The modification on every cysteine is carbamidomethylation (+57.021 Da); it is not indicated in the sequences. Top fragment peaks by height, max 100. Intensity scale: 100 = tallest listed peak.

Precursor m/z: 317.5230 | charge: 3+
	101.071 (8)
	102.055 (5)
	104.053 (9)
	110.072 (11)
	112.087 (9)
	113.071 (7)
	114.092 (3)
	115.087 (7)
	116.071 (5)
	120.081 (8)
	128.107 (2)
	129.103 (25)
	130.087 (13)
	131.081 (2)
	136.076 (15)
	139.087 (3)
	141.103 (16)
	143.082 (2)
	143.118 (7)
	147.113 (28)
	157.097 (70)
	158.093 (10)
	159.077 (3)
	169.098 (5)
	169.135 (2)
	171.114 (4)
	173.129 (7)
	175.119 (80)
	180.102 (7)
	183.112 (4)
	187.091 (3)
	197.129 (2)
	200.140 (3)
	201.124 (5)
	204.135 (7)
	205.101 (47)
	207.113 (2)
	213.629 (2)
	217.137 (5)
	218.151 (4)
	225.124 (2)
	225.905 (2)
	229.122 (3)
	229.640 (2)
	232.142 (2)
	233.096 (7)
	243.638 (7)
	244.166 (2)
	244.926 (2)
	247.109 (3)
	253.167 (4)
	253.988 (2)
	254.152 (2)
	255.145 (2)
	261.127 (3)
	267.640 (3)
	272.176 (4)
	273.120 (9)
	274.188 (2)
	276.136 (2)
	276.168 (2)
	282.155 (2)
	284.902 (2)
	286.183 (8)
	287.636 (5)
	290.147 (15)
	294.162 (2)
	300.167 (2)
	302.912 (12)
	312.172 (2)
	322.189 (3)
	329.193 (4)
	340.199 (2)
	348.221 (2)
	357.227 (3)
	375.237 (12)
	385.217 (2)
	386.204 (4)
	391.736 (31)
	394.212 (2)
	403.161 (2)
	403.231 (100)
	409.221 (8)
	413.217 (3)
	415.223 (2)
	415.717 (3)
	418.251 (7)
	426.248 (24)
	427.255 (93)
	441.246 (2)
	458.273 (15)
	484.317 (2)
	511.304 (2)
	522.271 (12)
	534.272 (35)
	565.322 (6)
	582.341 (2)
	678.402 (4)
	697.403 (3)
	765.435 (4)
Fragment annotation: 175.119 is y1 +R | 272.176 is y2 +P | 329.193 is y3 +G | 426.248 is y4 +P | 213.629 is y4++ | 348.221 is y6++ +LR | 391.736 is y7++ +S | 427.255 is y8++ +A | 169.098 is b2 +PA | 340.199 is b7++ | 158.093 is y1-NH3 | 255.145 is y2-NH3 | 409.221 is y4-NH3 | 565.322 is y5-NH3 | 678.402 is y6-NH3 | 765.435 is y7-NH3 | 418.251 is y8-H2O++ | 141.103 is a2 | 357.227 is int. SLR | 112.087 is imm(R-NH3)
Assignment: PASLRPGPR
Probability correct: 0.99
Other contenders: none close
Mods: none; Molecular formula: C41H71N15O11; Theoretical neutral mass: 949.5457 Da; Precursor mass error: +1.5 ppm; Residues whose order the peaks leave open: L4-R5

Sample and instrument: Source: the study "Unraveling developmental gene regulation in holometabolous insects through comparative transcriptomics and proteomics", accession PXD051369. The sample originates from Bombyx mori. Protein cleavage by trypsin. Note that the data were acquired on Orbitrap Exploris 480 with HCD fragmentation.